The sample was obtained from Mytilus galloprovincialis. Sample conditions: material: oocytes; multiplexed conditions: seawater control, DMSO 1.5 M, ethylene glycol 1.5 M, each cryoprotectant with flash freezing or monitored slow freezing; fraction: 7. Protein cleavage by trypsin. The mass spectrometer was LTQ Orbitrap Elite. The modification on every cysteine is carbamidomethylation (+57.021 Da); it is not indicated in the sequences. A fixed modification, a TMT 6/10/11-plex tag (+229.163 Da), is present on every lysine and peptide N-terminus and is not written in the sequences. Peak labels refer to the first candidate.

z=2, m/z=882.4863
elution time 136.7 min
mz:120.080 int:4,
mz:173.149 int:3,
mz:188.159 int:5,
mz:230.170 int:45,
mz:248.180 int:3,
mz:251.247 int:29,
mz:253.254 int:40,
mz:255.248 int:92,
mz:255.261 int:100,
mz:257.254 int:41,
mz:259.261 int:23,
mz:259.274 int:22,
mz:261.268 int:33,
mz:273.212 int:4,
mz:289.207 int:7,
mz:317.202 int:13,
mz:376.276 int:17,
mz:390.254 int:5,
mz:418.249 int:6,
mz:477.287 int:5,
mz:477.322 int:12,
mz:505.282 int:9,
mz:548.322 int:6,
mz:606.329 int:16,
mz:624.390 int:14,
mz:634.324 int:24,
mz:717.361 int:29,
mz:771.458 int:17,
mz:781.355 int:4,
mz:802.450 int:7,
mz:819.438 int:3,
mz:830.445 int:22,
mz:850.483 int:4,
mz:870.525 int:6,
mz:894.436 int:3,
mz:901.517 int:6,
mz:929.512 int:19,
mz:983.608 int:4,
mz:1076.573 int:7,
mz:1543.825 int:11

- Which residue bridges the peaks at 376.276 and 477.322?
  Subtraction gives 101.046, which matches the residue mass of threonine (T) (101.048).

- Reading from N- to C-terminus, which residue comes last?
  The residue is lysine (K).

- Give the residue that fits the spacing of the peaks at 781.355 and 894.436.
  The distance between the peaks is 113.081, which fits the residue mass of leucine or isoleucine (L/I), 113.084.

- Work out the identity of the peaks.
  120.080 immonium F
230.170 cleaved tag
289.207 a1
317.202 b1
376.276 y1
390.254 a2
418.249 b2
477.287 a3
477.322 y2
505.282 b3
606.329 a4
624.390 y3
634.324 b4
717.361 b5-CH4SO
771.458 y4
781.355 b5
830.445 b6-CH4SO
850.483 p-CH4SO++
870.525 y5
894.436 b6
929.512 b7-CH4SO
983.608 y6
1076.573 b8-CH4SO

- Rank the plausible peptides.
  STSEM(ox)LVFFTK
Certainty: confident
Alternatives: none

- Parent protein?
  Collagen, type VI, alpha (MGAL_10B062015, A0A8B6DPQ7), residues 368 to 378; number of other genes with the same peptide: 1.

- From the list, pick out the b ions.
  b1, b2, b3, b4, b5 and b6.

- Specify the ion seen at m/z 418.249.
  The ion observed at m/z 418.249 is b2. It represents the first 2 residues (ST), charge 1+.

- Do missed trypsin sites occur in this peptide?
  Zero.